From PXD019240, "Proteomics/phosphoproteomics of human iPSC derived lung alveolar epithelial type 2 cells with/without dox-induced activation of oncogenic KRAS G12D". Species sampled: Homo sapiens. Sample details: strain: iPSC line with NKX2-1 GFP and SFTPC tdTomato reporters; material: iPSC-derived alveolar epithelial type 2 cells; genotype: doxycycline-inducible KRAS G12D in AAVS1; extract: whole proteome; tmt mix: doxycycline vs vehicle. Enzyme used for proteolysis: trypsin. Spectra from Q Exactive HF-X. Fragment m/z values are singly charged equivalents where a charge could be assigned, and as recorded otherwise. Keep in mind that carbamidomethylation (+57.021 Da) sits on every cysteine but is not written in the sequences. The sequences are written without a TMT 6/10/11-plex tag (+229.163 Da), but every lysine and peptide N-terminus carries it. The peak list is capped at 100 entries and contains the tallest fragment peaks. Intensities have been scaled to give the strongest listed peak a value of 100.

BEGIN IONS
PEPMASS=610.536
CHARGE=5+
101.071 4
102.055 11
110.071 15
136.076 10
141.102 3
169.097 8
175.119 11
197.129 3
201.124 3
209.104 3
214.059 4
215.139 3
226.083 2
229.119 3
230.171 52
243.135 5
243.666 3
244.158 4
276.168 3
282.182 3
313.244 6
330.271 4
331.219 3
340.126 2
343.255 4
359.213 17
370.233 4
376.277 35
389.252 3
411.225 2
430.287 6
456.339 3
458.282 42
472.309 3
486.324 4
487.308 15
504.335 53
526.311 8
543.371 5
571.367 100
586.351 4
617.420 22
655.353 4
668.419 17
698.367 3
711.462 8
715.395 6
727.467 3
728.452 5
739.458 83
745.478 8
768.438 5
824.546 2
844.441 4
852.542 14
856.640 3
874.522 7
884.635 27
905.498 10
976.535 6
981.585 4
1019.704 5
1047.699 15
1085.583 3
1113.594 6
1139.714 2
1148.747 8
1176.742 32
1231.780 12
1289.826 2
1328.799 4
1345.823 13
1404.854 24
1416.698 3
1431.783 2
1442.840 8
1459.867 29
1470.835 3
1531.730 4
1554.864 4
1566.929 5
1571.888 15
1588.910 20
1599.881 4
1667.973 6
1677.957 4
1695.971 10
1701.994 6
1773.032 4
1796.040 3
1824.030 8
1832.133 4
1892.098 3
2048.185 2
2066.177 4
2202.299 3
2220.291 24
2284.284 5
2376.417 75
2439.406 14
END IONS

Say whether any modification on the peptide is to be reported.
No, there is none to report.

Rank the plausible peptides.
ILAKYEIDLDTSDHAHLEHITR [0.99]

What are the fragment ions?
| m/z | ion |
|---|---|
| 175.12 | y1+ |
| 276.17 | y2+ |
| 389.25 | y3+ |
| 526.31 | y4+ |
| 655.35 | y5+ |
| 768.44 | y6+ |
| 905.50 | y7+ |
| 976.54 | y8+ |
| 1113.59 | y9+ |
| 1416.70 | y12+ |
| 1531.73 | y13+ |
| 343.26 | b1+ |
| 456.34 | b2+ |
| 884.64 | b4+ |
| 1047.70 | b5+ |
| 1176.74 | b6+ |
| 1289.83 | b7+ |
| 1404.85 | b8+ |
| 715.40 | b15+++ |
| 856.64 | a4+ |
| 1019.70 | a5+ |
| 1148.75 | a6+ |
| 102.06 | Imm-E |
| 110.07 | Imm-H |
| 136.08 | Imm-Y |
| 230.17 | cleaved tag |

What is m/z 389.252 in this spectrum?
The peak at m/z 389.252 comes from y3+, that is, the last 3 residues (ITR), charge 1+.

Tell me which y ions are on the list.
y1, y2, y3, y4, y5, y6, y7, y8, y9, y12 and y13.

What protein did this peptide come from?
ATP-dependent 6-phosphofructokinase, muscle type (PFKM, P08237), residues 751 to 772.